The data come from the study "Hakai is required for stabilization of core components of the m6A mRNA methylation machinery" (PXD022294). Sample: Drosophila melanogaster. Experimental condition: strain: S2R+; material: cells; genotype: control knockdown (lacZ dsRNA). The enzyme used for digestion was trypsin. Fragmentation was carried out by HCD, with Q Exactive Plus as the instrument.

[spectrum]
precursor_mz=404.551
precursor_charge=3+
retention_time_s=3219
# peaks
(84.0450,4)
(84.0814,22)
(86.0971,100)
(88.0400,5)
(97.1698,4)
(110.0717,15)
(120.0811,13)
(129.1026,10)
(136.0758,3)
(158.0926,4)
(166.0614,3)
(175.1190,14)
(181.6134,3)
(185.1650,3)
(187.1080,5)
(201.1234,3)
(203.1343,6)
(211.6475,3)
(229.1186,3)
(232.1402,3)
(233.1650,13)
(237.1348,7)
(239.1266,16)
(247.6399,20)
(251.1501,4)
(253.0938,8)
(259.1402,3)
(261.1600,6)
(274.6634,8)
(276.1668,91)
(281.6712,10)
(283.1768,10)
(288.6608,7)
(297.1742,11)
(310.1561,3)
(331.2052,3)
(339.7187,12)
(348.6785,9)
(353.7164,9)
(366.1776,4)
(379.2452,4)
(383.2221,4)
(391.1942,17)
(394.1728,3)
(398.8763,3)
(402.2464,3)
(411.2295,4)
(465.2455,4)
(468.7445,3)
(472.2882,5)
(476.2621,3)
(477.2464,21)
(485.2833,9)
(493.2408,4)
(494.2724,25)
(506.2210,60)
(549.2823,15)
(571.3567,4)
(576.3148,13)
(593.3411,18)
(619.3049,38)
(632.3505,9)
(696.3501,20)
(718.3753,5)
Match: KLHDVLDDTR
Estimated confidence: 99%
Modifications: none
Chemical formula: C51H86N16O18
Share of listed intensity explained: 73%
Cleavages seen: 7 of 9
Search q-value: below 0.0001
Measured neutral mass: 1210.631 Da
Residues whose order the peaks leave open: K1-H3
Explained peaks: [(84.08, "immonium K-NH3"), (86.10, "immonium L/I"), (88.04, "immonium D"), (110.07, "immonium H"), (158.09, "y1-NH3"), (175.12, "y1"), (181.61, "b3-NH3²⁺"), (201.12, "internal LD-CO"), (229.12, "internal LD"), (239.13, "b4-NH3²⁺"), (247.64, "b4²⁺"), (251.15, "internal LH"), (253.09, "internal HD"), (259.14, "y2-NH3"), (276.17, "y2"), (288.66, "b5-NH3²⁺"), (297.17, "b5²⁺"), (310.16, "y5²⁺"), (353.72, "b6²⁺"), (366.18, "internal LHD"), (379.25, "b3"), (391.19, "y3"), (398.88, "p-NH3³⁺"), (411.23, "b7²⁺"), (465.25, "internal LHDV"), (468.74, "b8²⁺"), (476.26, "b4-H2O"), (477.25, "b4-NH3"), (494.27, "b4"), (506.22, "y4"), (576.31, "b5-NH3"), (593.34, "b5"), (619.30, "y5"), (718.38, "y6")]